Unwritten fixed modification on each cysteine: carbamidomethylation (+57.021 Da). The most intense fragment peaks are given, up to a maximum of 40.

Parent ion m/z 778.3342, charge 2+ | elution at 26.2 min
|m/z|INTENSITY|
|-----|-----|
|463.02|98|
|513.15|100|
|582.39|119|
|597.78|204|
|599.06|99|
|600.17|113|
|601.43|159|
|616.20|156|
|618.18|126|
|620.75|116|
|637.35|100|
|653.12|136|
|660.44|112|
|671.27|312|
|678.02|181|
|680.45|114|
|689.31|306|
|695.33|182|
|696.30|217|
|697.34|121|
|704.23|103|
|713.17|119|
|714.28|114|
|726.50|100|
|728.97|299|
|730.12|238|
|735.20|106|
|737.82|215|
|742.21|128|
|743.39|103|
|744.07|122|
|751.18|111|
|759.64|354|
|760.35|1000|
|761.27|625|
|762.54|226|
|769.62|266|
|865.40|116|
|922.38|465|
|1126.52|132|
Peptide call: SGGGGGGGFGGGGGGYGGQR [strong, 90%]
Mods: none
Precursor error: -1.4 ppm
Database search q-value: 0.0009
Residues the ladder does not order: S1-G3, G8-F9, G15-R20
Fragment matches: 616.20 -> b9-H2O+, 620.75 -> y15++, 637.35 -> y6+, 678.02 -> y17++, 751.18 -> y8+, 769.62 -> p-H2O++, 865.40 -> y10+, 922.38 -> y11+, 1126.52 -> y13+

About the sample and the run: Enzymatic digestion was performed using trypsin. These are CID spectra. Fragments were measured at unit resolution, so match them within 0.5 m/z.